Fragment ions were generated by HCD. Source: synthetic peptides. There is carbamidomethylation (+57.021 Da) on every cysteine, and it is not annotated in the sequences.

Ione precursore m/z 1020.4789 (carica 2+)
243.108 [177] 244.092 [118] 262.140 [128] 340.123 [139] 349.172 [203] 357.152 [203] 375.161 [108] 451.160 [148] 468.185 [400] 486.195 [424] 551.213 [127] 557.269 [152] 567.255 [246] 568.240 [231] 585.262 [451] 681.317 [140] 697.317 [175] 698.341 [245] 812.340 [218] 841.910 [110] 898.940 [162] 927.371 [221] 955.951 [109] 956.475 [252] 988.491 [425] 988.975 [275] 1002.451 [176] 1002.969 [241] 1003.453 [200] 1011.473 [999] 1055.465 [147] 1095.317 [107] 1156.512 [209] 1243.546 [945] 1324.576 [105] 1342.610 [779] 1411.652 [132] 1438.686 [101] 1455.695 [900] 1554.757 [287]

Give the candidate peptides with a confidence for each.
ENNQVIVSTKDDNSFSDK
Assignment confidence: high

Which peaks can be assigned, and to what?
precursor-H2O++ (1011.47), y11+ (1243.55), y13+ (1455.70), y12+ (1342.61), b5+ (585.26), b4+ (486.20), b4-H2O+ (468.19), y14+ (1554.76), b5-H2O+ (567.26), b6+ (698.34), b5-NH3+ (568.24), y8+ (927.37), y7+ (812.34), y10+ (1156.51), y3+ (349.17), int NNQ (357.15), int NQ (243.11), y6+ (697.32), y16++ (898.94), a5+ (557.27), y9+ (1055.47), b6-NH3+ (681.32), b3-H2O+ (340.12), y2+ (262.14), b2+ (244.09), y15++ (841.91), y17++ (955.95), y13-NH3+ (1438.69)

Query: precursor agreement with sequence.
Taking 1020.4794 as the calculated m/z, the error equals -0.5 ppm.

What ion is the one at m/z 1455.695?
The ion observed at m/z 1455.695 is y13+. It represents the last 13 residues (IVSTKDDNSFSDK), charge 1+.

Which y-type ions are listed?
y2, y3, y6, y7, y8, y9, y10, y11, y12, y13, y14, y15, y16 and y17.